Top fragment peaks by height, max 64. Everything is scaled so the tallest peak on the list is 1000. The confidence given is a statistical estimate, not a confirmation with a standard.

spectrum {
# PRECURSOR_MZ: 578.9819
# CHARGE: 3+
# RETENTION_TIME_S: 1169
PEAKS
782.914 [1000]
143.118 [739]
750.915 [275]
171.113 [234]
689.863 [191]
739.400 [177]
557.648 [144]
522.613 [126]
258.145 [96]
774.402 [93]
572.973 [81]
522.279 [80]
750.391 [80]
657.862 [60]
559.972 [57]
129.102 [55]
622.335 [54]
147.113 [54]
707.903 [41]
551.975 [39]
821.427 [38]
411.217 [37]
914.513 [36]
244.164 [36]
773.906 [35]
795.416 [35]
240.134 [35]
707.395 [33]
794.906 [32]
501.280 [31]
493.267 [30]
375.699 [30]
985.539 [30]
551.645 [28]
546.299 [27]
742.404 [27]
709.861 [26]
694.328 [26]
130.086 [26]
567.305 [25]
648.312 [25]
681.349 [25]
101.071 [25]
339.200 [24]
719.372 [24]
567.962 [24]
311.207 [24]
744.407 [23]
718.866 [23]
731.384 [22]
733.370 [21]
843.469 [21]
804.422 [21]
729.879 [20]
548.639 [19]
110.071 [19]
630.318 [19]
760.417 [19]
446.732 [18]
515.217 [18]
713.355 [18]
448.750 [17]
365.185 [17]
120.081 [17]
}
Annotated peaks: 147.113 = y1, 365.185 = y3, 622.335 = y5, 750.391 = y6, 375.699 = y6 2+, 821.427 = y7, 411.217 = y7 2+, 446.732 = y8 2+, 689.863 = y13 2+, 739.400 = y14 2+, 782.914 = y15 2+, 522.279 = y15 3+, 559.972 = y16 3+, 171.113 = b2, 258.145 = b3, 843.469 = b9, 914.513 = b10, 985.539 = b11, 493.267 = b11 2+, 794.906 = b16 2+, 129.102 = y1-H2O, 130.086 = y1-NH3, 733.370 = y6-NH3, 657.862 = y13-CH4SO 2+, 681.349 = y13-NH3 2+, 707.395 = y14-CH4SO 2+, 750.915 = y15-CH4SO 2+, 773.906 = y15-H2O 2+, 774.402 = y15-NH3 2+, 240.134 = b3-H2O, 339.200 = b4-H2O, 448.750 = b10-H2O 2+, 143.118 = a2, 557.648 = p-CH4SO 3+, 572.973 = p-H2O 3+, 101.071 = imm(Q), 522.613 = y15 3+ iso1
Assignment: GLSVSRVGSAAQTRAM(ox)K
Match confidence: very high, 99%
Alternative assignments: none
Mods: oxidation on M16
Calculated monoisotopic mass: 1733.9207 Da
Mass error: +1.9 ppm
Cleavages seen: 10 of 16
From protein: ATP synthase F(1) complex subunit alpha, mitochondrial (ATP5F1A, P25705)
Location: 411-427
Precursor neutral mass: 1733.924 Da

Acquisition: The sample derives from Homo sapiens. Fragmentation used: HCD.